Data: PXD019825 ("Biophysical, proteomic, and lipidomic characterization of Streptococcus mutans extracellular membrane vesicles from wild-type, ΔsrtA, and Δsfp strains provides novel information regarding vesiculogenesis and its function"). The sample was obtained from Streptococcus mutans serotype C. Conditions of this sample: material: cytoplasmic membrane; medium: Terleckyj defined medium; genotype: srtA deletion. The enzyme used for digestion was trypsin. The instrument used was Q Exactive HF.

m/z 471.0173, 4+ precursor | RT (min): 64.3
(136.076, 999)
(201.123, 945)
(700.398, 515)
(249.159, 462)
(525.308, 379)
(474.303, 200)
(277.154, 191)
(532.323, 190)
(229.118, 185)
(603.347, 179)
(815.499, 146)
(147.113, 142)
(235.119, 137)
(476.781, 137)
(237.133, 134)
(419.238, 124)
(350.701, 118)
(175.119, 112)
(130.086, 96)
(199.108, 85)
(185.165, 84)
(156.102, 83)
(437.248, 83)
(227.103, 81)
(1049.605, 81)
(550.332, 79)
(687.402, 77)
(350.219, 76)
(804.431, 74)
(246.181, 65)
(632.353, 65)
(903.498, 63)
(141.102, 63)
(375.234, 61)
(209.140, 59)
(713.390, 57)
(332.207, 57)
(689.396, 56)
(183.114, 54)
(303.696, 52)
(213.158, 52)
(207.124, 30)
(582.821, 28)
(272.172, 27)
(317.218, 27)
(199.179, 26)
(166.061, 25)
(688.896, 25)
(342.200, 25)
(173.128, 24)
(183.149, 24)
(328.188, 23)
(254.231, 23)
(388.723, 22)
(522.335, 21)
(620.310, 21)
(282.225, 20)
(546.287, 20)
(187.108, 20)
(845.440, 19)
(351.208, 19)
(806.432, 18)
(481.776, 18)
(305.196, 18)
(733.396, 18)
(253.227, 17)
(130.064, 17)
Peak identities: {"y1": 147.11, "y2": 246.18, "y3": 317.22, "y6": 687.40, "y7": 815.50, "y8^2+": 476.78, "y9": 1049.61, "y9^2+": 525.31, "y10^2+": 582.82, "y11^2+": 632.35, "y12^2+": 688.90, "b2": 229.12, "b3": 342.20, "y1-17": 130.09, "a2": 201.12, "IV-28 internal": 185.17, "PH-28 internal": 207.12, "IV internal": 213.16, "PH internal": 235.12, "IY-28 internal": 249.16, "IY internal": 277.15, "IVD internal": 328.19, "PHKEQ internal": 620.31, "PHKEQI internal": 733.40, "imm Y": 136.08}
Rank 1: DIIYIVDPHKEQIAVK, near certain
Mods: none; Formula: C87H141N21O25; Intensity explained: 59%; Bond coverage: 12 of 15; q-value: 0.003; From protein: Small ribosomal subunit protein uS2 (rpsB, Q8DS11); Location: 159-174; Organism: Streptococcus mutans; Precursor neutral mass: 1880.040 Da; Specificity: one end was not made by the enzyme; Residues whose order the peaks leave open: D1-I2, E11-I13